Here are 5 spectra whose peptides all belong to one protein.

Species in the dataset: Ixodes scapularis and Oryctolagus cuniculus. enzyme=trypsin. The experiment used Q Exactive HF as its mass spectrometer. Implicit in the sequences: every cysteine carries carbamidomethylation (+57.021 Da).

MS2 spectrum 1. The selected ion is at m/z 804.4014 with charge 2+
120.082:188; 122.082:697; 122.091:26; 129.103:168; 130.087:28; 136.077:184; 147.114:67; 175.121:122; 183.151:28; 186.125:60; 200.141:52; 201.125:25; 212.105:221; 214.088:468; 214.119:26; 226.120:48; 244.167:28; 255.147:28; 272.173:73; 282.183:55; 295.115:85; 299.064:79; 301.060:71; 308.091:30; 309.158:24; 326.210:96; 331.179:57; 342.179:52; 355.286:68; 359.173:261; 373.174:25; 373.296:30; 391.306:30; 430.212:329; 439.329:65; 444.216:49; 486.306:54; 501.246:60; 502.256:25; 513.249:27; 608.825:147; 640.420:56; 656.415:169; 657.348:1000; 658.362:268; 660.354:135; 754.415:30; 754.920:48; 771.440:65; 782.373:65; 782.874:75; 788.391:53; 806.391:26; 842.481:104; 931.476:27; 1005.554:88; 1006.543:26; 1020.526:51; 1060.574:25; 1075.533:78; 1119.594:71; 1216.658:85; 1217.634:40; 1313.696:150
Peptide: FM[Oxidation]PPNYADGLTLPR (0.99)
Marked peaks: immonium F = 120.082 | immonium Y = 136.077 | y1 = 175.121 | y2-NH3 = 255.147 | y2 = 272.173 | b2 = 295.115 | int. PPN = 309.158 | y4 = 486.306 | y11 2+ = 608.825 | y6 = 656.415 | y12 2+ = 657.348 | y7-NH3 = 754.415 | y7 = 771.440 | y8 = 842.481 | y9 = 1005.554 | y10 = 1119.594 | y11 = 1216.658 | y12 = 1313.696

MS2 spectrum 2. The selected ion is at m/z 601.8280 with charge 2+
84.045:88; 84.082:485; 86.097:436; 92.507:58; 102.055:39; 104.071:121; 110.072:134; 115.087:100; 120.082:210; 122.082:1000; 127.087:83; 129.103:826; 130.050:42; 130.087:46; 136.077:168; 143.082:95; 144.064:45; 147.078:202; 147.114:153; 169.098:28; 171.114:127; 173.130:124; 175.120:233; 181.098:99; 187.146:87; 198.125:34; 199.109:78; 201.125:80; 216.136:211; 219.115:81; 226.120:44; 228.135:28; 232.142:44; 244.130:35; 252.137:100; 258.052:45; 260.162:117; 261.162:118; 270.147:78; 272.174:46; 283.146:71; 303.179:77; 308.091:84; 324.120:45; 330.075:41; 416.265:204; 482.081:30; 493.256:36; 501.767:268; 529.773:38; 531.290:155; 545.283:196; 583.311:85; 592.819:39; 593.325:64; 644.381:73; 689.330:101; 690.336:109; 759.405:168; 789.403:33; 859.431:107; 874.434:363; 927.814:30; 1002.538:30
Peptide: ISKDDLDIAGR (0.99)
Marked peaks: immonium K-NH3 = 84.082 | immonium L/I = 86.097 | a2 = 173.130 | y1 = 175.120 | b2 = 201.125 | y2 = 232.142 | y3 = 303.179 | y4 = 416.265 | y9-NH3 2+ = 493.256 | y9 2+ = 501.767 | y5 = 531.290 | y10 2+ = 545.283 | prec-H2O 2+ = 592.819 | y6 = 644.381 | y7 = 759.405 | y8 = 874.434 | y9 = 1002.538

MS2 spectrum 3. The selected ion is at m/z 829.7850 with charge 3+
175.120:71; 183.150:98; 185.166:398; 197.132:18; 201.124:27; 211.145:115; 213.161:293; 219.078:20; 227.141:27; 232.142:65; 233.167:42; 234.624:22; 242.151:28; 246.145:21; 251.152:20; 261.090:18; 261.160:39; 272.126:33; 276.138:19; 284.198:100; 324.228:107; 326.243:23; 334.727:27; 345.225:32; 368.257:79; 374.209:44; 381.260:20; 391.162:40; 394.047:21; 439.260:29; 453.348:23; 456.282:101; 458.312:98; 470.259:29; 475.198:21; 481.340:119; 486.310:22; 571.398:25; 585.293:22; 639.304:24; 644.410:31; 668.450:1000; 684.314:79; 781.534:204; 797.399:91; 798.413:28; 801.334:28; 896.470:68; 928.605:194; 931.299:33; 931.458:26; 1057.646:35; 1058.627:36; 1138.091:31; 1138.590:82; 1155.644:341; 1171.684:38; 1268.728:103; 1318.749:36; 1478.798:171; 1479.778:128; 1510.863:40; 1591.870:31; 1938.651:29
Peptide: IVAAEFQHICFNEFLPLLLGR (0.99)
Marked peaks: y1 = 175.120 | int. LP-CO = 183.150 | a2 = 185.166 | int. LP = 211.145 | b2 = 213.161 | y2 = 232.142 | int. FL-CO = 233.167 | int. VAA = 242.151 | int. HI = 251.152 | int. FL = 261.160 | int. AAE = 272.126 | int. FQ = 276.138 | b3 = 284.198 | int. LPL = 324.228 | y6 2+ = 334.727 | y3 = 345.225 | int. FNE = 391.162 | y4 = 458.312 | y5 = 571.398 | b10 2+ = 585.293 | y6 = 668.450 | y7 = 781.534 | b8 = 896.470 | y8 = 928.605 | y9 = 1057.646 | y19 2+ = 1138.091 | y19 2+ iso1 = 1138.590 | y10 = 1171.684 | y11 = 1318.749 | y12 = 1478.798 | y13 = 1591.870

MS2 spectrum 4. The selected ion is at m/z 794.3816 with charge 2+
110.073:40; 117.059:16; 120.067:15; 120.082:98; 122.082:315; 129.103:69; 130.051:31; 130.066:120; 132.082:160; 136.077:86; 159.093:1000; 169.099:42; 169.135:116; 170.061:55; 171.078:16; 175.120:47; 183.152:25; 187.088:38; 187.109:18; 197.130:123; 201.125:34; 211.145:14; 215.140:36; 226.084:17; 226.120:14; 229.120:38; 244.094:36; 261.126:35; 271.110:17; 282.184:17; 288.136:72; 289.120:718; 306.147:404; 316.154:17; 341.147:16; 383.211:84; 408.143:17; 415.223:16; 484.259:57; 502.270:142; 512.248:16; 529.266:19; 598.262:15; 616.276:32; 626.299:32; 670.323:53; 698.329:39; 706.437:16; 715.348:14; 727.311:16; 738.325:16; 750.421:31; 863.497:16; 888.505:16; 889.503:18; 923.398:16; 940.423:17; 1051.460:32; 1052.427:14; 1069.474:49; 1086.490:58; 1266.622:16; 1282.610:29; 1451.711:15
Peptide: VSLDNWQNEPVWT (0.99)
Marked peaks: y1 = 120.067 | immonium W = 159.093 | b2-H2O = 169.099 | int. PV-CO = 169.135 | b2 = 187.109 | int. PV = 197.130 | int. SL = 201.125 | int. NE-H2O = 226.084 | int. LD = 229.120 | int. NE = 244.094 | b3-H2O = 282.184 | y2-H2O = 288.136 | y2 = 306.147 | int. SLD = 316.154 | int. NEP = 341.147 | int. PVW = 383.211 | b4 = 415.223 | y4-H2O = 484.259 | y4 = 502.270 | b5 = 529.266 | b6 = 715.348 | b8-NH3 = 940.423 | b9-NH3 = 1069.474 | b9 = 1086.490 | b11 = 1282.610

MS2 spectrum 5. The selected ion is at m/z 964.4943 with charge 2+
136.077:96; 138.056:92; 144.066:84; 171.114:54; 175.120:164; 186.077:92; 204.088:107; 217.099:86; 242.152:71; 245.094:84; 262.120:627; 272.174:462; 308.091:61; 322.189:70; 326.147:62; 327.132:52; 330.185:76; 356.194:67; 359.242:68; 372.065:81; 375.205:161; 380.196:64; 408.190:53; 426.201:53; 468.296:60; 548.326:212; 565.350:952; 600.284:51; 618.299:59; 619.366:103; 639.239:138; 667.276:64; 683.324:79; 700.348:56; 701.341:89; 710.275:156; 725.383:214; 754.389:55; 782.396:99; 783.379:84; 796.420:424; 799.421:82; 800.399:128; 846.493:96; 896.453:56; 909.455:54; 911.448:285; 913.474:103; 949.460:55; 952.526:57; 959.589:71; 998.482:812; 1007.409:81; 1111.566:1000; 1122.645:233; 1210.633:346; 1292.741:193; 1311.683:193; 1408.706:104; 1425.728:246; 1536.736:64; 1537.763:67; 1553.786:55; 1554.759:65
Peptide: FNIQNTVISDACPPVPR (0.99)
Marked peaks: y1 = 175.120 | int. IQ = 242.152 | b2-NH3 = 245.094 | b2 = 262.120 | y2 = 272.174 | int. NIQ = 356.194 | b3 = 375.205 | y4 = 468.296 | y5-NH3 = 548.326 | y5 = 565.350 | b5-NH3 = 600.284 | b6-H2O = 700.348 | y6 = 725.383 | y7 = 796.420 | b7-H2O = 799.421 | b7-NH3 = 800.399 | y8 = 911.448 | y9 = 998.482 | y10 = 1111.566 | y11 = 1210.633 | y12 = 1311.683 | y13-NH3 = 1408.706 | y13 = 1425.728 | y14 = 1553.786

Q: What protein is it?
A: Peroxinectin, putative (IscW_ISCW007552, B7PUM7, Ixodes scapularis).

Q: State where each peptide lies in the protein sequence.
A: ISKDDLDIAGR (131-141), FNIQNTVISDACPPVPR (218-234), FMPPNYADGLTLPR (265-278), IVAAEFQHICFNEFLPLLLGR (507-527), VSLDNWQNEPVWT (800-812).

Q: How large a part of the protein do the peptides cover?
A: The sequence coverage is 76 of 812 residues, equal to 9%.